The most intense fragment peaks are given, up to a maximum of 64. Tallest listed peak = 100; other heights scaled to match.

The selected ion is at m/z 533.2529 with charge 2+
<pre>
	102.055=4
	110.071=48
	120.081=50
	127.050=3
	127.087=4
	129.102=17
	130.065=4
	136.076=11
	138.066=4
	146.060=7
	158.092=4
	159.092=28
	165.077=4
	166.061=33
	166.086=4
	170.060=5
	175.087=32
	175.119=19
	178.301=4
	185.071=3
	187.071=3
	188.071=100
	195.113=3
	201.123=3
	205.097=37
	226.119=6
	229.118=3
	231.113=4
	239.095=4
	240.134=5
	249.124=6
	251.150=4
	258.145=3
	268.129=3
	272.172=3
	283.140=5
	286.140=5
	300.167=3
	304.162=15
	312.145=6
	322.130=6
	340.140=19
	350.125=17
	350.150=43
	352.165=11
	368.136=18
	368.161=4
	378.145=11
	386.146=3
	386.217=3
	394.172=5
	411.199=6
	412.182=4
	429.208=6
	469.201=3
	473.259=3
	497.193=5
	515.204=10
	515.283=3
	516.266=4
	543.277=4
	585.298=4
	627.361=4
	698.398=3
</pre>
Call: GNKEGVEFW
Conf.: fair
Marked peaks:
<pre>
	102.055=4 (E immonium)
	110.071=48 (n/a)
	120.081=50 (F immonium)
	127.050=3 (n/a)
	127.087=4 (n/a)
	129.102=17 (n/a)
	130.065=4 (n/a)
	136.076=11 (n/a)
	138.066=4 (n/a)
	146.060=7 (n/a)
	158.092=4 (n/a)
	159.092=28 (W immonium)
	165.077=4 (n/a)
	166.061=33 (n/a)
	166.086=4 (n/a)
	170.060=5 (n/a)
	175.087=32 (n/a)
	175.119=19 (n/a)
	178.301=4 (n/a)
	185.071=3 (n/a)
	187.071=3 (n/a)
	188.071=100 (n/a)
	195.113=3 (n/a)
	201.123=3 (n/a)
	205.097=37 (y1)
	226.119=6 (n/a)
	229.118=3 (n/a)
	231.113=4 (n/a)
	239.095=4 (n/a)
	240.134=5 (n/a)
	249.124=6 (n/a)
	251.150=4 (n/a)
	258.145=3 (n/a)
	268.129=3 (internal-EGV-H2O)
	272.172=3 (a3)
	283.140=5 (b3-NH3)
	286.140=5 (internal-EGV)
	300.167=3 (b3)
	304.162=15 (n/a)
	312.145=6 (n/a)
	322.130=6 (n/a)
	340.140=19 (n/a)
	350.125=17 (n/a)
	350.150=43 (n/a)
	352.165=11 (y2)
	368.136=18 (n/a)
	368.161=4 (n/a)
	378.145=11 (n/a)
	386.146=3 (n/a)
	386.217=3 (n/a)
	394.172=5 (n/a)
	411.199=6 (b4-H2O)
	412.182=4 (b4-NH3)
	429.208=6 (b4)
	469.201=3 (b5-NH3)
	473.259=3 (n/a)
	497.193=5 (n/a)
	515.204=10 (n/a)
	515.283=3 (n/a)
	516.266=4 (n/a)
	543.277=4 (n/a)
	585.298=4 (b6)
	627.361=4 (n/a)
	698.398=3 (n/a)
</pre>

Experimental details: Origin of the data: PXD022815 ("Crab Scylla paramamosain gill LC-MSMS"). Species sampled: Scylla paramamosain. enzyme=trypsin. Precursors were fragmented using HCD; instrument: Orbitrap Fusion Lumos.